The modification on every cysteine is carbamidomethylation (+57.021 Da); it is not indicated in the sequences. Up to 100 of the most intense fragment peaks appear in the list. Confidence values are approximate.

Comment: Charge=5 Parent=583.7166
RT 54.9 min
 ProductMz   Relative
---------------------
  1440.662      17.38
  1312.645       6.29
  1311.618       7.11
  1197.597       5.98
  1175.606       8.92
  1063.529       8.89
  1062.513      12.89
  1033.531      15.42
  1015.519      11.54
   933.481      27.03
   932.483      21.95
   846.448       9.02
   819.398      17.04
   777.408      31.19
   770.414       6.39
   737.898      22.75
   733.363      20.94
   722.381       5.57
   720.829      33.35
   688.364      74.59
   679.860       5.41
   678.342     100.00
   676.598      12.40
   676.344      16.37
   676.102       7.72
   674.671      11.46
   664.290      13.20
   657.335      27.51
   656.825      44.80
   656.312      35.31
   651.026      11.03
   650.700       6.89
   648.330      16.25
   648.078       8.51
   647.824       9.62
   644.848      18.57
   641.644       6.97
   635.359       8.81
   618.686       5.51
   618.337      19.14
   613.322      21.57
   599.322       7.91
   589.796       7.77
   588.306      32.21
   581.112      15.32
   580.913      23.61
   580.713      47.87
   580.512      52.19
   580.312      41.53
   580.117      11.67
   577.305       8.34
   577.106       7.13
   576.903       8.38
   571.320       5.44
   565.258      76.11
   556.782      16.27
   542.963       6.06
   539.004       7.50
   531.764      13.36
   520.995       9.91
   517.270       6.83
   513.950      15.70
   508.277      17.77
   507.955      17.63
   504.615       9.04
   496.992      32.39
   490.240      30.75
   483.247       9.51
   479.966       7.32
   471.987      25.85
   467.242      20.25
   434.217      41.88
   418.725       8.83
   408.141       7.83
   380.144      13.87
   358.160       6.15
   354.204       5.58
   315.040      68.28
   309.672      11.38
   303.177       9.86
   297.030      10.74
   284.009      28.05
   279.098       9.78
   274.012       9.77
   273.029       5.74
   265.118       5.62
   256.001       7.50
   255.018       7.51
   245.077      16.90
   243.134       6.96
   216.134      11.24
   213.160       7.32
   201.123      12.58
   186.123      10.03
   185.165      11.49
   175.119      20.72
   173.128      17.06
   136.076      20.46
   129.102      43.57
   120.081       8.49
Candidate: KRKMYEEFLSKVSILESLDKWER (near certain)
Molecular formula: C132H212N34O38S
From protein: cAMP-dependent protein kinase type I-alpha regulatory subunit (PRKAR1A, P10644)
Species: Homo sapiens
Measured neutral mass: 2913.547 Da
Residues whose order the peaks leave open: K1-Y5, S10-K11, W21-E22
Annotated peaks:
- 120.081: F immonium
- 136.076: Y immonium
- 175.119: y1
- 309.672: y4²⁺
- 354.204: b5²⁺
- 418.725: b6²⁺
- 467.242: y7²⁺
- 483.247: b7²⁺
- 490.240: y3
- 513.950: b12³⁺
- 531.764: y8²⁺
- 542.963: b13³⁺
- 556.782: b8²⁺
- 580.117: precursor-H2O⁵⁺
- 580.312: precursor-NH3⁵⁺
- 580.512: precursor-NH3⁵⁺ M+1
- 580.713: precursor-NH3⁵⁺ M+2
- 580.913: precursor-NH3⁵⁺ M+3
- 588.306: y9²⁺
- 613.322: b9²⁺
- 618.337: y4
- 644.848: y10²⁺
- 648.330: b10-NH3²⁺
- 650.700: y16³⁺
- 688.364: y11²⁺
- 733.363: y5
- 737.898: y12²⁺
- 770.414: b12²⁺
- 846.448: y6
- 933.481: y7
- 1062.513: y8
- 1175.606: y9

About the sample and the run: The sample material stems from Homo sapiens. Proteins were digested with trypsin. Fragmentation type: HCD.